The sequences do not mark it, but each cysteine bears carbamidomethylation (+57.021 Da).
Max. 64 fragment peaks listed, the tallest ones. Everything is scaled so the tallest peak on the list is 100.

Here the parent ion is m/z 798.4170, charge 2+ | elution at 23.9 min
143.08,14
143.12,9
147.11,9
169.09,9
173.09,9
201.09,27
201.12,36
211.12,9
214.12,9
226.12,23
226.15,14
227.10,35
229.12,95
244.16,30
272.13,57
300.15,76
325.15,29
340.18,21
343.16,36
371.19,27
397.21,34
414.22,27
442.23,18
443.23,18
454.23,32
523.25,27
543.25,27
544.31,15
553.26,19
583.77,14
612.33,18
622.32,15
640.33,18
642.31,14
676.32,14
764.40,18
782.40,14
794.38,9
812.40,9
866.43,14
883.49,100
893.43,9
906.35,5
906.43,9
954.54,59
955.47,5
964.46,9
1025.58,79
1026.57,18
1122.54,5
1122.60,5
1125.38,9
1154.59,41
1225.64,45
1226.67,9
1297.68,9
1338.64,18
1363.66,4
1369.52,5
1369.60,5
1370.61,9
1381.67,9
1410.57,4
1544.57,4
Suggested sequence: VEAAAEAAPEINSVPK
Confidence: 99%
Modified residues: none
Chemical formula: C69H114N18O25
Share of listed intensity explained: 57%
Backbone bonds with an ion: 9 of 15
Organism: Cicer arietinum
Neutral mass: 1594.819 Da
Residues the ladder does not order: V1-E2, E6-A7, P9-I11, N12-V14
Annotation: internal AA = 143.08; y1 = 147.11; internal EA = 201.09; a2 = 201.12; internal AAA = 214.12; y2-18 = 226.15; internal PE = 227.10; b2 = 229.12; y2 = 244.16; internal EAA = 272.13; b3 = 300.15; internal PEI = 340.18; internal EAAA = 343.16; b4 = 371.19; b5 = 442.23; y5 = 544.31; b6-18 = 553.26; y13-17^2 = 640.33; b7 = 642.31; y8 = 883.49; y9 = 954.54; y11 = 1154.59; y12 = 1225.64

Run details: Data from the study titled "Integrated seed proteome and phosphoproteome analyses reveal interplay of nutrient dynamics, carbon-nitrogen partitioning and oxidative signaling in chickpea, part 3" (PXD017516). Organism of origin: Cicer arietinum. Enzyme used for proteolysis: trypsin. Note that the instrument was TripleTOF 6600.